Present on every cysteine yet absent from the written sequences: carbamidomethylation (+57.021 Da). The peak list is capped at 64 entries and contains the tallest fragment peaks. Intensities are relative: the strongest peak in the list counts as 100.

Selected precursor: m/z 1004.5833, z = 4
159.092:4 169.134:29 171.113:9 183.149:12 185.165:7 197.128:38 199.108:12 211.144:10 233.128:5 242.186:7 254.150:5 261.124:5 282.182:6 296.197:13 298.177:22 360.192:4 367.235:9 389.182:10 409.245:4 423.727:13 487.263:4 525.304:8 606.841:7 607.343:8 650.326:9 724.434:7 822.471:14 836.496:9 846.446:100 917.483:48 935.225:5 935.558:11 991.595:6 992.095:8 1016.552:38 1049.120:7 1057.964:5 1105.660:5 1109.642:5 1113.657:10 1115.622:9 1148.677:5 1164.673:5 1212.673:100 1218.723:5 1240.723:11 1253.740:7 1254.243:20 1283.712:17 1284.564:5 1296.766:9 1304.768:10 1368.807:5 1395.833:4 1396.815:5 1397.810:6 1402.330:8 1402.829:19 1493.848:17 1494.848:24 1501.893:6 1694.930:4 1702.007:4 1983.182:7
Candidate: VPTPLSLNPVYVKVYKPGKKIEAPLAPVVAPVYSQPR (fairly high, 90%)
PTMs: none; Theoretical neutral mass: 4014.3074 Da; Error: -0.8 ppm; Intensity explained: 75%; Bonds covered: 12 of 36; Neutral mass: 4014.304 Da; Stretches of unproven order: V1-P2, P4-N8, P9-A23, P24-L25, P31-V32, S34-R37
Assigned peaks:
mz,ion
169.134,a2
171.113,int. VA
183.149,int. PL-CO
197.128,b2
199.108,int. PT
211.144,int. PL
242.186,int. KI
282.182,int. APL
296.197,int. PVV
298.177,b3
360.192,int. PVY
367.235,int. APVV
409.245,int. PTPL
423.727,y7^2+
487.263,y4
525.304,int. PLSLN
606.841,y11^2+
607.343,y11^2+ 13C
650.326,y5
822.471,b8
846.446,y7
917.483,y8
935.225,b26^3+
935.558,b26^3+ 13C
1016.552,y9
1115.622,y10
1164.673,y22-NH3^2+
1212.673,y11
1283.712,y12
1402.330,b26^2+
1402.829,b26^2+ 13C
1493.848,y14
1494.848,y14 13C

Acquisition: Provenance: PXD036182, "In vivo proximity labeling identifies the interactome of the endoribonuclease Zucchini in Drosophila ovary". The sample derives from Drosophila melanogaster. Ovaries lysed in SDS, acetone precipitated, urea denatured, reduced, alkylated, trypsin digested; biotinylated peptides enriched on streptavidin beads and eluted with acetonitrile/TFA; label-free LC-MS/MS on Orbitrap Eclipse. Enzyme used for proteolysis: trypsin. How were the spectra acquired? On Orbitrap Eclipse, using HCD.